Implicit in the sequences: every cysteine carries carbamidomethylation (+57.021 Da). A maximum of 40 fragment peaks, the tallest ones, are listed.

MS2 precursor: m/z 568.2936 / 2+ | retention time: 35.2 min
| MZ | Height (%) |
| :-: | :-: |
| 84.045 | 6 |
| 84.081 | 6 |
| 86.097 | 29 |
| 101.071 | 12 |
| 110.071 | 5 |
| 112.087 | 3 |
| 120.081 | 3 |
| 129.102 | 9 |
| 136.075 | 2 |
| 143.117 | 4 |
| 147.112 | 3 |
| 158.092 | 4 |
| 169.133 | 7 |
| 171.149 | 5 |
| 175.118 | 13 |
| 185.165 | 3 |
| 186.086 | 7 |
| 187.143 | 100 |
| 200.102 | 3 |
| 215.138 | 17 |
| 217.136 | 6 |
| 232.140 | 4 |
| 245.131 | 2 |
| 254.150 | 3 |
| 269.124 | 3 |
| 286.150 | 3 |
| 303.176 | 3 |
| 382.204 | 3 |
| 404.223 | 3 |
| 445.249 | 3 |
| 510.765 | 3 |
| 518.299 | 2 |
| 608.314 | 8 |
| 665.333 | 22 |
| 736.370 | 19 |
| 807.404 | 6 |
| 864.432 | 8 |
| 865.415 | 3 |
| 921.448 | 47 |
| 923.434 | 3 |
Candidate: TLGGAAGGFTAGR
Confidence: 99%
Alternatives: none
Calculated monoisotopic mass: 1134.5782 Da | Taxon: Nitrospira moscoviensis | Measured neutral mass: 1134.573 Da | Residues the ladder does not order: T1-L2, G8-F9
Labelled peaks: 86.097 is L/I immonium, 112.087 is R-NH3 immonium, 120.081 is F immonium, 158.092 is y1-NH3+, 175.118 is y1+, 186.086 is int(GGA), 187.143 is a2+, 200.102 is int(GAA), 215.138 is b2+, 232.140 is y2+, 254.150 is b3-H2O+, 286.150 is y3-NH3+, 303.176 is y3+, 382.204 is b5-H2O+, 404.223 is y4+, 608.314 is y6+, 665.333 is y7+, 736.370 is y8+, 807.404 is y9+, 864.432 is y10+, 921.448 is y11+

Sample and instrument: The sample is from Nitrospira moscoviensis. The sample: run type: fraction series; strain: M-1; genome: NZ_CP011801.1; material: cells; medium: NOB mineral salts medium with nitrite; setting: membrane bioreactor, steady state; extract: soluble protein fraction, high pH reversed-phase fractionated; fraction: high pH fraction 4. The protein sample was treated with trypsin for digestion. The data come from Q Exactive.